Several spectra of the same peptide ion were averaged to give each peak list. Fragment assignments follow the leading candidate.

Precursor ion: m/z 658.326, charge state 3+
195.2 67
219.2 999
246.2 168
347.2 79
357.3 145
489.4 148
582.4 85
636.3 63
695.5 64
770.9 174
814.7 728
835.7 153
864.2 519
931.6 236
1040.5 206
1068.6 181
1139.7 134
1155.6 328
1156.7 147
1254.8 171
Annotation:
219.2 → a2
246.2 → y2
357.3 → y3-NH3 or y9^3
489.4 → y4
770.9 → y15^2
814.7 → y16^2
864.2 → y17^2
931.6 → y8
1068.6 → y9
1139.7 → b12-H2O
1155.6 → y10
1156.7 → y10 13C
1254.8 → y11
Rank 1: M[+15.9949]VVSAAGSVSHDEVVDQVK (0.90)
Modified residues: oxidation on M1 | Explained intensity: 85% | Bond coverage: 9 of 18

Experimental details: Organism(s): Zea mays. Dissociation method: HCD. Fragment m/z values are accurate only to about 0.5.